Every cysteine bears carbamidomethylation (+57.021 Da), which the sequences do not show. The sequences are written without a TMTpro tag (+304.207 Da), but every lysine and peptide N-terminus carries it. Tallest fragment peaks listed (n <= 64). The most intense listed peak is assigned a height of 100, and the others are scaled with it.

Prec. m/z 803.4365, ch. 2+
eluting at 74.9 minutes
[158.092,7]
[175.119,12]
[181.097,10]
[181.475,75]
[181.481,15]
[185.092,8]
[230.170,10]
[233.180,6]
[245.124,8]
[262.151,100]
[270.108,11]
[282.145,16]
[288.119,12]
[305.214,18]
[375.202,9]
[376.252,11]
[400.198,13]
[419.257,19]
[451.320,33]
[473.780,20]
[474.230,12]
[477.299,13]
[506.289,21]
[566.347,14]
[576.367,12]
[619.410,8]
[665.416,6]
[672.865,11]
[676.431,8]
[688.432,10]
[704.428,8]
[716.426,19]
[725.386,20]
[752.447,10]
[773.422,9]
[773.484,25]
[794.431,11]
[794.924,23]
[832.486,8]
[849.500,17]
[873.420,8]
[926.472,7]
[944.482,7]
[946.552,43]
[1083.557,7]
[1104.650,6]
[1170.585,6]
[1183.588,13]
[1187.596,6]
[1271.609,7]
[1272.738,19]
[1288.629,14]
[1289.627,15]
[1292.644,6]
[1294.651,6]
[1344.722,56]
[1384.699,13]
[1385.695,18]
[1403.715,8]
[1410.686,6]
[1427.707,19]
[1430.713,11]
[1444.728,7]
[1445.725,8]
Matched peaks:
| m/z | ion |
|---|---|
| 158.092 | y1-NH3 |
| 175.119 | y1 |
| 245.124 | y2-NH3 |
| 262.151 | y2 |
| 305.214 | intact tag |
| 419.257 | b1 |
| 474.230 | y4 |
| 506.289 | b2 |
| 672.865 | b9^2 |
| 688.432 | a4 |
| 716.426 | b4 |
| 794.431 | prec-H2O^2 |
| 794.924 | prec-NH3^2 |
| 873.420 | y7-NH3 |
| 1083.557 | y9-NH3 |
| 1170.585 | y10-NH3 |
| 1344.722 | b9 |
Call: NSPLPYRPDSR
Probability correct: 0.99
Alternatives: none
Modifications: only the fixed ones
Chemical formula: C64[13C]7H113N19[15N]2O21
Calculated monoisotopic mass: 1604.8595 Da
Bond coverage: 6 of 10
Precursor neutral mass: 1604.858 Da
Residues the ladder does not order: P3-L4, P5-R7, P8-D9

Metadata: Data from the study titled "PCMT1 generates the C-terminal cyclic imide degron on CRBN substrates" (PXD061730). Organisms in this study: Homo sapiens and Mus musculus. Recorded for this sample: run type: fraction series; material: hippocampus; tmt channels: wild type and Crbn knockout mice (4 each); fraction: 10. Digest: trypsin. The peptide ions were fragmented by HCD; the mass spectrometer was Orbitrap Eclipse.